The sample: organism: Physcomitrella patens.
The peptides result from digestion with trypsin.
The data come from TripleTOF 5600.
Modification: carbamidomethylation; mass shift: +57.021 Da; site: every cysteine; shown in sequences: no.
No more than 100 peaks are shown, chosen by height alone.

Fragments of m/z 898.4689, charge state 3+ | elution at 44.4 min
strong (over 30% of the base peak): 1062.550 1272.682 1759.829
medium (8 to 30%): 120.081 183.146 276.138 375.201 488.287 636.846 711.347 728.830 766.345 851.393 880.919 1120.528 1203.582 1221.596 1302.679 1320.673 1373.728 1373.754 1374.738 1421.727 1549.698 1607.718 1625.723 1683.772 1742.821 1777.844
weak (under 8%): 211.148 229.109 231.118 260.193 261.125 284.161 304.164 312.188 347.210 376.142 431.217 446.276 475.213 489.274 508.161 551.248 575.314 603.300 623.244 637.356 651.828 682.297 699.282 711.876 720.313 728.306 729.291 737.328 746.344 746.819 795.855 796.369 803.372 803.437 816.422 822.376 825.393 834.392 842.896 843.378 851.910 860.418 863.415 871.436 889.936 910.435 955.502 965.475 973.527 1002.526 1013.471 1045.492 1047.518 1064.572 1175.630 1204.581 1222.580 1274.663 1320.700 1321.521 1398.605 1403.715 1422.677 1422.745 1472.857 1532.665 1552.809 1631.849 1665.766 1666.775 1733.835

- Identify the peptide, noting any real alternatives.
  1. AGFVLDSSTLETVTPIPYDVVNDLK [0.99]

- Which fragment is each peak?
  260.193: y2
489.274: y4
965.475: y8
1062.550: y9
1175.630: y10
1272.682: y11
636.846: y11²⁺
1373.728: y12
1002.526: y18²⁺
276.138: b3
375.201: b4
488.287: b5
1221.596: b12
1320.673: b13
1421.727: b14
1631.849: b16
1274.663: y23-NH3²⁺
860.418: b9-H2O
1203.582: b12-H2O
1302.679: b13-H2O
1403.715: b14-H2O
347.210: a4
261.125: internal PY
304.164: internal GFV
431.217: internal STLE
120.081: immonium F
1204.581: b12-H2O iso1
1374.738: y12 iso1

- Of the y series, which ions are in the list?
  y2, y4, y8, y9, y10, y11, y12 and y18.

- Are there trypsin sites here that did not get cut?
  No.